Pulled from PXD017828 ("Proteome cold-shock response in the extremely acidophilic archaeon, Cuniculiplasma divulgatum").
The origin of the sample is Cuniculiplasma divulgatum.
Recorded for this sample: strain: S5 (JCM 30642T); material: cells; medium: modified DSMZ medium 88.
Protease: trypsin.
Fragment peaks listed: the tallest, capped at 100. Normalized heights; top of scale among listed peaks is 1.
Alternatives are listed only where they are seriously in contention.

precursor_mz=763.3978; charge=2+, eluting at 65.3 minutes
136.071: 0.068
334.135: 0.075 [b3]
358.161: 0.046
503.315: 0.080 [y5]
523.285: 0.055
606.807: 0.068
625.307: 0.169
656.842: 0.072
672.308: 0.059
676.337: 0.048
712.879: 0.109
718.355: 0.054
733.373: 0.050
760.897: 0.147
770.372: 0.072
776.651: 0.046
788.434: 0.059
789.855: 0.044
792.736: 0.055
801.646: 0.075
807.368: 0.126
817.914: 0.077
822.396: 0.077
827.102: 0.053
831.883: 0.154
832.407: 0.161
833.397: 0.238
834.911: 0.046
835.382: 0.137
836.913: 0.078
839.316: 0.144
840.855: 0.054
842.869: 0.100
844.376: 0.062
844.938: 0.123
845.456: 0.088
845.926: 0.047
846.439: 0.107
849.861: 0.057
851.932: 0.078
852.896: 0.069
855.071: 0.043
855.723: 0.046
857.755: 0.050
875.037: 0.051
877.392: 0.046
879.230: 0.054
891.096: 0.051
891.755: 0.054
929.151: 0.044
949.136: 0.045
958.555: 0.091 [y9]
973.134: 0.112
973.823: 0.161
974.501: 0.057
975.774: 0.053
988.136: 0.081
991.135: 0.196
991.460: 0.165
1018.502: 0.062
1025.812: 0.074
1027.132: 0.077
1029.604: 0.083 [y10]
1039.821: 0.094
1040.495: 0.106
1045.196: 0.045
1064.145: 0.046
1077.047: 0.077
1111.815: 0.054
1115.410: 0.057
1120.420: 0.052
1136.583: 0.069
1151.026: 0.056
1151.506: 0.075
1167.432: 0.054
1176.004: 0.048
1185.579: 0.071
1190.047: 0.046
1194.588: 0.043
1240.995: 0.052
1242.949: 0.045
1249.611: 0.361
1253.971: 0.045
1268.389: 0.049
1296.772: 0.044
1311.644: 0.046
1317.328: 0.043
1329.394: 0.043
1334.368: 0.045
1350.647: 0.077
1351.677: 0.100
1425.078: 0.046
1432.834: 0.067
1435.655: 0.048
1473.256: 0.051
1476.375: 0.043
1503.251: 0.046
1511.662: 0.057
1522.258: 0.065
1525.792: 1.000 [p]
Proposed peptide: AFDYALNDIGISVK (fairly confident)
Theoretical neutral mass: 1524.7824 Da; Error: -0.9 ppm; Explained intensity: 15%; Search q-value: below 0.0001; Observed mass: 1524.781 Da